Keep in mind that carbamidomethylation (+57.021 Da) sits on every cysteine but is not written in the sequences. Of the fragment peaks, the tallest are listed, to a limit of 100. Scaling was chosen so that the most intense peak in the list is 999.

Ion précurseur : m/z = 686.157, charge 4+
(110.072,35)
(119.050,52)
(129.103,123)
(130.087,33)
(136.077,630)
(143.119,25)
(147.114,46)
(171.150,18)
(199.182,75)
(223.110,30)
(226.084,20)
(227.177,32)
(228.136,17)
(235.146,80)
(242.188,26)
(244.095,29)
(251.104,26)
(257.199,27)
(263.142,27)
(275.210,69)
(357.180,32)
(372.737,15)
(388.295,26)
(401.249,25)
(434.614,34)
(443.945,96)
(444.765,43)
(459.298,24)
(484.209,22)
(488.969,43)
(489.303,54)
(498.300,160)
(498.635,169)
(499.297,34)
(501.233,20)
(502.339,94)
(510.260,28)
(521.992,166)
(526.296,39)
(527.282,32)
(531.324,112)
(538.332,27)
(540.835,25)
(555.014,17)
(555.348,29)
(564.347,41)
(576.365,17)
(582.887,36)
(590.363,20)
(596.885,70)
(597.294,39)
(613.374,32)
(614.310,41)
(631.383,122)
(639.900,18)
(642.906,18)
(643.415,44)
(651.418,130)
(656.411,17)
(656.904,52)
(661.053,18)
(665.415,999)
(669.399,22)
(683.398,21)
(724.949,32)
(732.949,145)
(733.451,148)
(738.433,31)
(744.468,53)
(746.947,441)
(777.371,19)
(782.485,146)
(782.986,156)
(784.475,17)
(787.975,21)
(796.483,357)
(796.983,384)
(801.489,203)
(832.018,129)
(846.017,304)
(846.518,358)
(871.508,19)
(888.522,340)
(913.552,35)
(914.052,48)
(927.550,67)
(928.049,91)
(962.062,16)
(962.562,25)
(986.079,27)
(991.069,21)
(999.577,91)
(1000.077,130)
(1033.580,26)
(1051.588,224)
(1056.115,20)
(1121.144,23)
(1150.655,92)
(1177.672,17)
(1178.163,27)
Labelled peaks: 147.114 y1 | 275.210 y2 | 388.295 y3 | 502.339 y4 | 631.383 y5 | 744.468 y6 | 372.737 y6++ | 801.489 y7 | 401.249 y7++ | 888.522 y8 | 444.765 y8++ | 1051.588 y9 | 526.296 y9++ | 1150.655 y10 | 227.177 b2 | 596.885 b11++ | 665.415 b12++ | 443.945 b12+++ | 746.947 b13++ | 498.300 b13+++ | 796.483 b14++ | 531.324 b14+++ | 846.017 b15++ | 564.347 b15+++ | 927.550 b16++ | 999.577 b18++ | 1056.115 b19++ | 1177.672 b21++ | 129.103 y1-H2O | 130.087 y1-NH3 | 257.199 y2-H2O | 613.374 y5-H2O | 1033.580 y9-H2O | 986.079 y17-H2O++ | 656.411 b12-H2O++ | 656.904 b12-NH3++ | 738.433 b13-NH3++ | 787.975 b14-NH3++ | 962.062 b17-H2O++ | 991.069 b18-NH3++ | 199.182 a2 | 223.110 internal YS-CO | 226.084 internal EN-H2O | 228.136 internal NI | 235.146 internal YV-CO | 242.188 internal IK | 244.095 internal EN | 251.104 internal YS | 263.142 internal YV | 357.180 internal LEN | 110.072 imm. H | 136.077 imm. Y | 498.635 b13+++ isotope | 796.983 b14++ isotope | 846.518 b15++ isotope | 928.049 b16++ isotope | 962.562 b17-H2O++ isotope | 1000.077 b18++ isotope | 1178.163 b21++ isotope
Best hit: LLADLARRLGLHYVVYSGLENIKK
P(correct): 99%
Mods: none
Theoretical neutral mass: 2740.5752 Da
Intensity explained: 77%
Taxon: Homo sapiens
Order not fixed by the main ion series: A3-L11

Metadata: The sample derives from Homo sapiens. Protease: trypsin. Fragmentation mode: HCD.